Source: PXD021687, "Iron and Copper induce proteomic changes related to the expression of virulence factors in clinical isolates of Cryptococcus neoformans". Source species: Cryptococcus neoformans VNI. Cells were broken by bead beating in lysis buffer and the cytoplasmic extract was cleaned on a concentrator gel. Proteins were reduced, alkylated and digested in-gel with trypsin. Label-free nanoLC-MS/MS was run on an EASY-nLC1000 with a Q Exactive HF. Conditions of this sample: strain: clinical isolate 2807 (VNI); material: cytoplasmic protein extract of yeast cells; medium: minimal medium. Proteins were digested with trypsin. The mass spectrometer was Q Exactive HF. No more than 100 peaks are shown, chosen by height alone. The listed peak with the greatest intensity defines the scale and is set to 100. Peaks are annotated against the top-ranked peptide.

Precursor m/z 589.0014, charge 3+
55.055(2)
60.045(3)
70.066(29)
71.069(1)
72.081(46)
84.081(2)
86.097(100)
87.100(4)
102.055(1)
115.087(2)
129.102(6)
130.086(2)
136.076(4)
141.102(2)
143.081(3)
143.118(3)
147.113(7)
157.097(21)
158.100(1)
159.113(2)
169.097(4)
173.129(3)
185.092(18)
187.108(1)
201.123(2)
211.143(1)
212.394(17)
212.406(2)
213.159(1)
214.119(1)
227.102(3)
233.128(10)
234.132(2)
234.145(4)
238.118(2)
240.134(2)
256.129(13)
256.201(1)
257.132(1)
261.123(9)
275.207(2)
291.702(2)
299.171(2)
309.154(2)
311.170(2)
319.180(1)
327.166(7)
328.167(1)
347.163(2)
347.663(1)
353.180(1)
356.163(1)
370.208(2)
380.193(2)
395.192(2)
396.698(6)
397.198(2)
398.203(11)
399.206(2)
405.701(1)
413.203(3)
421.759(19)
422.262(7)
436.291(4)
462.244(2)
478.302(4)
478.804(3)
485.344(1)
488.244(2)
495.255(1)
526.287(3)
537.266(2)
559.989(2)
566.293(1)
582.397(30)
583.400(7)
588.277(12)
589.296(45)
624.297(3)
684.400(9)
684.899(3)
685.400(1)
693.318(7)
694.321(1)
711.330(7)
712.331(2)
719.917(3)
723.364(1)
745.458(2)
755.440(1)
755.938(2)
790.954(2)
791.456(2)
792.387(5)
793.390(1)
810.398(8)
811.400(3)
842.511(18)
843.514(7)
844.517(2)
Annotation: 86.097: imm L/I, 72.081: imm V, 582.397: y_5, 70.066: imm P, 157.097: a_2, 421.759: y_7++, 185.092: b_2, 842.511: y_7, 256.129: b_3, 398.203: b_5, 233.128: PY-CO internal, 261.123: PY internal, 684.400: y_12++, 810.398: b_9, 422.262: y_7++ M+1, 583.400: y_5 M+1, 693.318: b_8-H2O, 843.514: y_7 M+1, 711.330: b_8, 147.113: y_1, 327.166: b_4, 129.102: y_1-H2O, 792.387: b_9-H2O, 436.291: PPIK internal, 478.302: y_8++, 169.097: PA internal, 87.100: imm L/I M+1, 136.076: imm Y, 811.400: b_9 M+1, 526.287: PESVL internal, 684.899: y_12++ M+1, 478.804: y_8++ M+1, 227.102: PE internal, 60.045: a_1, 719.917: y_13++, 624.297: b_7, 143.081: AA internal, 413.203: PESV internal, 399.206: b_5 M+1, 291.702: y_5++, 559.989: y_16+++, 380.193: b_5-H2O, 712.331: b_8 M+1, 755.938: y_14++ M+1, 537.266: PAAAPE internal, 790.954: y_15++, 309.154: b_4-H2O, 84.081: imm K-NH3, 275.207: y_2, 311.170: PAAA internal, 130.086: y_1-NH3, 159.113: SV-CO internal, 299.171: a_4, 115.087: AA-CO internal, 141.102: PA-CO internal, 791.456: y_15++ M+1, 745.458: y_6, 240.134: PAA internal, 370.208: a_5, 238.118: b_3-H2O, 234.132: PY-CO internal M+1, 844.517: y_7 M+2, 257.132: b_3 M+1, 328.167: b_4 M+1, 102.055: imm E, 793.390: b_9-H2O M+1, 187.108: SV internal, 214.119: AAA internal, 685.400: y_12++ M+2, 485.344: y_4, 755.440: y_14++, 213.159: VL internal, 694.321: b_8-H2O M+1, 495.255: b_6, 211.143: LP internal, 71.069: imm P M+1, 158.100: a_2 M+1
Peptide: SPAAAPESVLPYPPIKK
Match confidence: high
Modified residues: none
Chemical formula: C83H133N19O23
Calculated monoisotopic mass: 1763.9822 Da
Bond coverage: 15 of 16
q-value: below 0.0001
From protein: Phosphoserine phosphatase (CNAG_07740, J9VQI2)
Protein's organism: Cryptococcus neoformans
Stretches of unproven order: P14-I15